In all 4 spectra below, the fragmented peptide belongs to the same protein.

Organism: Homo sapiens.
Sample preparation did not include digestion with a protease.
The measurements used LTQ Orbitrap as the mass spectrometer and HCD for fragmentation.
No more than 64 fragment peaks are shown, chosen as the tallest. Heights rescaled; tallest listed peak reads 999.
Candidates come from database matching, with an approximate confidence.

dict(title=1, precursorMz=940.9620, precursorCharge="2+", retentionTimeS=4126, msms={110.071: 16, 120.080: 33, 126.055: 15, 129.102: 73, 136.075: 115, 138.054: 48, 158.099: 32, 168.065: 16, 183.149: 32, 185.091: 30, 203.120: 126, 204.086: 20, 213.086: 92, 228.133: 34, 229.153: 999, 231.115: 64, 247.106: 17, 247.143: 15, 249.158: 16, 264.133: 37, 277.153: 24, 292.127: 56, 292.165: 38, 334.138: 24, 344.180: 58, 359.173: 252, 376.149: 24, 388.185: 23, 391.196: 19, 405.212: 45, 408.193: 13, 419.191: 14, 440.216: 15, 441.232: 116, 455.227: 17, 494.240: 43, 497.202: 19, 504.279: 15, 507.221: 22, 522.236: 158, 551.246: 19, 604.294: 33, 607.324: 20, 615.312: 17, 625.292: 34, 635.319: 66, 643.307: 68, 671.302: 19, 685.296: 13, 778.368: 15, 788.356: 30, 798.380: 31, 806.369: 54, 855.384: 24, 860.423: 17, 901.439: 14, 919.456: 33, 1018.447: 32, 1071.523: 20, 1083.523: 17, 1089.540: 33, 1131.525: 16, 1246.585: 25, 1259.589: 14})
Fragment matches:
m/z 136.075: Imm-Y
m/z 185.091: internal PD-CO
m/z 203.120: a2
m/z 213.086: internal PD
m/z 228.133: internal VQ
m/z 229.153: y2
m/z 231.115: b2
m/z 249.158: internal YI-CO
m/z 264.133: internal QY-CO
m/z 277.153: internal YI
m/z 292.127: internal QY
m/z 292.165: internal YK
m/z 344.180: y3
m/z 359.173: b3
m/z 376.149: internal YPD
m/z 391.196: internal VQY
m/z 405.212: internal QYI
m/z 440.216: internal YIY
m/z 441.232: y4
m/z 455.227: b7-NH3^2
m/z 494.240: a4
m/z 504.279: internal VQYI
m/z 522.236: b4
m/z 604.294: y5
m/z 607.324: a5
m/z 635.319: b5
m/z 798.380: b6
m/z 1071.523: b8-H2O
m/z 1083.523: y9
m/z 1089.540: b8
m/z 1246.585: y10
Sequence: MVQYIYKYTSYPDPI (99%)

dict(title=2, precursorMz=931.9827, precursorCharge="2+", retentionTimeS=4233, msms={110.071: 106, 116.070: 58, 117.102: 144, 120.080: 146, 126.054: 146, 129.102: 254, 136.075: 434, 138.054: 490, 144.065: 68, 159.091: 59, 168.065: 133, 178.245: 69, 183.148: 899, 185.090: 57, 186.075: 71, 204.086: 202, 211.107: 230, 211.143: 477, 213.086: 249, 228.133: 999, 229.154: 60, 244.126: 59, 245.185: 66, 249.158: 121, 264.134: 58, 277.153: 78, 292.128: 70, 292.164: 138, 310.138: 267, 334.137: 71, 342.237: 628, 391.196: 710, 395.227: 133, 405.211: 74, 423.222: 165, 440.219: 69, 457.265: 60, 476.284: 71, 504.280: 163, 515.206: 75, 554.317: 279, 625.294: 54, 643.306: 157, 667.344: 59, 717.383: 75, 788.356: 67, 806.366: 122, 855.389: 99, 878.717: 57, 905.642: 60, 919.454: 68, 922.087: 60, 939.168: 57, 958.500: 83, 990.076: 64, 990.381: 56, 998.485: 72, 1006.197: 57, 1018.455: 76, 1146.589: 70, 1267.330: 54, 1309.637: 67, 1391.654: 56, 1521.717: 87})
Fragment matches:
m/z 136.075: Imm-Y
m/z 211.107: b2-NH3
m/z 228.133: b2
m/z 245.185: y2
m/z 310.138: internal PDP
m/z 342.237: y3
m/z 391.196: b3
m/z 405.211: internal QYI
m/z 423.222: internal PDPI
m/z 440.219: internal YIY
m/z 457.265: y4
m/z 476.284: a4
m/z 504.280: b4
m/z 554.317: y5
m/z 667.344: b5
m/z 717.383: y6
m/z 958.500: b7
m/z 1146.589: b9
m/z 1309.637: b10
m/z 1521.717: b12
Sequence: VQYIYKYTSYPDPIL (99%)

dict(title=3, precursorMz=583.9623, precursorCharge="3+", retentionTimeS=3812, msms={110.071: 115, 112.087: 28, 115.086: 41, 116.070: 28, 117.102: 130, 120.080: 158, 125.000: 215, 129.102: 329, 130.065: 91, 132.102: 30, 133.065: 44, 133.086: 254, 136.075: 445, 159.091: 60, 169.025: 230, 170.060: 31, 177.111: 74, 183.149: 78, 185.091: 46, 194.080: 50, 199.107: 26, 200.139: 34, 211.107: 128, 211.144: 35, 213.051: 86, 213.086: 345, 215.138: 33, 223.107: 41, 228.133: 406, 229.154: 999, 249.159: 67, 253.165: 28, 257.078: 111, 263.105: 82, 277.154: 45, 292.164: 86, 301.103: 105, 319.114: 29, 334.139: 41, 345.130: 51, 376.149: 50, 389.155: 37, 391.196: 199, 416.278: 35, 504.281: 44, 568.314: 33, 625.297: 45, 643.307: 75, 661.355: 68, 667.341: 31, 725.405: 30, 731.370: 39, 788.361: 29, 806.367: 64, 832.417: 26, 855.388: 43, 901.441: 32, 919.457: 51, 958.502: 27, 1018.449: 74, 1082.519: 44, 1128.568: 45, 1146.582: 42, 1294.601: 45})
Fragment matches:
m/z 132.102: y1
m/z 136.075: Imm-Y
m/z 200.139: a2
m/z 211.107: b2-NH3
m/z 211.144: y2-H2O
m/z 228.133: b2
m/z 229.154: y2
m/z 376.149: internal YPD
m/z 391.196: b3
m/z 504.281: b4
m/z 568.314: internal YIYK
m/z 667.341: b5
m/z 958.502: b7
m/z 1128.568: b9-H2O
m/z 1146.582: b9
Sequence: VQYIYKYTSYPDPI (99%)

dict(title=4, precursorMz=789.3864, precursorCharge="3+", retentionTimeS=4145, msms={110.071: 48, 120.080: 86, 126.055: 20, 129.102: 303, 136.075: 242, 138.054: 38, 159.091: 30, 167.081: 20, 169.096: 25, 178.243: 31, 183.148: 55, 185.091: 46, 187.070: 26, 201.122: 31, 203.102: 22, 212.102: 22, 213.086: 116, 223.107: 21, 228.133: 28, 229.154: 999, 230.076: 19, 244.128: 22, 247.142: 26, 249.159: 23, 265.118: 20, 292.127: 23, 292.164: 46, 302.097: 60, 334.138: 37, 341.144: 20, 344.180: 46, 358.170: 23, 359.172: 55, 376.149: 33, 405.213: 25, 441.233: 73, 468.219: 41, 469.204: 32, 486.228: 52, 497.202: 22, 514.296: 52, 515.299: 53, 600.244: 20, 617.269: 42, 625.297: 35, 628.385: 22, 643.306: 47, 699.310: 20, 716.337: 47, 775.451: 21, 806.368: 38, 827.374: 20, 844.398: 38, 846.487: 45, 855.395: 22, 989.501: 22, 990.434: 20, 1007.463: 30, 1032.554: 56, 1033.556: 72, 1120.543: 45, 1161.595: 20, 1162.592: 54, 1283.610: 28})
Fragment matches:
m/z 136.075: Imm-Y
m/z 185.091: internal PD-CO
m/z 213.086: internal PD
m/z 228.133: internal VQ
m/z 229.154: y2
m/z 230.076: b2
m/z 244.128: internal DK
m/z 265.118: internal YT
m/z 292.127: internal QY
m/z 292.164: internal YK
m/z 341.144: b3-NH3
m/z 344.180: y3
m/z 358.170: b3
m/z 359.172: internal QMV
m/z 376.149: internal YPD
m/z 405.213: internal QYI
m/z 441.233: y4
m/z 468.219: b4-H2O
m/z 469.204: b4-NH3
m/z 486.228: b4
m/z 600.244: b5-NH3
m/z 617.269: b5
m/z 699.310: b6-NH3
m/z 716.337: b6
m/z 827.374: b7-NH3
m/z 844.398: b7
m/z 990.434: b8-NH3
m/z 1007.463: b8
m/z 1120.543: b9
m/z 1283.610: b10
Sequence: NDKQMVQYIYKYTSYPDPI (99%)

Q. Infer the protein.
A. Tumor necrosis factor ligand superfamily member 10 (TNFSF10, P50591).

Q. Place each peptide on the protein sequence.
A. NDKQMVQYIYKYTSYPDPI (202-220), MVQYIYKYTSYPDPI (206-220), VQYIYKYTSYPDPI (207-220), VQYIYKYTSYPDPIL (207-221).

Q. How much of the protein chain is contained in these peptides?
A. 20 of 281 residues (7%).